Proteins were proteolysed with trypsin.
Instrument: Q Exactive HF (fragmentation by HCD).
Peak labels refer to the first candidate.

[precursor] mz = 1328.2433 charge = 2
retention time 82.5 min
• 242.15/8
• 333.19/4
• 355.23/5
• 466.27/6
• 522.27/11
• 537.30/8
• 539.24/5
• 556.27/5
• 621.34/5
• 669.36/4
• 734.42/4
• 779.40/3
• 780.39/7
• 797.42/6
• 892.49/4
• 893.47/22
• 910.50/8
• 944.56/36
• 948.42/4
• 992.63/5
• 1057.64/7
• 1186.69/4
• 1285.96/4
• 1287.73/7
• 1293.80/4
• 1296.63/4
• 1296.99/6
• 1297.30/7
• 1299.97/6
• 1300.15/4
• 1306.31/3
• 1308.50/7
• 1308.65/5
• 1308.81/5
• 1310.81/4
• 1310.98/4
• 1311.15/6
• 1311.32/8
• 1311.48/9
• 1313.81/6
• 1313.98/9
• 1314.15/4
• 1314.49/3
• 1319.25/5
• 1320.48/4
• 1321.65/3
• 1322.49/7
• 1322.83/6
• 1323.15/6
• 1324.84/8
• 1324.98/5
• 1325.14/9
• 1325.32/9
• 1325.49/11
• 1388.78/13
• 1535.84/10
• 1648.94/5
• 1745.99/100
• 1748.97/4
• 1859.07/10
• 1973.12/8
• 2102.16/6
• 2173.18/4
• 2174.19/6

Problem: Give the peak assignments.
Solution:
522.27  y4
621.34  y5 +V
734.42  y6 +L
944.56  y8 +PL
1057.64  y9 +I
1186.69  y10 +E
1287.73  y11 +T
1388.78  y12 +T
1535.84  y13 +F
1648.94  y14 +L
1745.99  y15 +P
1859.07  y16 +L
1973.12  y17 +N
2102.16  y18 +E
2173.18  y19 +A
242.15  b2 +QL
355.23  b3 +L
797.42  b7
910.50  b8 +L
466.27  b4-17
537.30  b5-17
779.40  b7-18
780.39  b7-17
892.49  b8-18
893.47  b8-17
2174.19  y19 isotope

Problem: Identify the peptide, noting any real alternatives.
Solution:
  QLLQAENLPLFTTEIPLLVAFER (0.99)

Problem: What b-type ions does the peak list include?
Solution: b2, b3, b7 and b8.

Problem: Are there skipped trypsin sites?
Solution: No.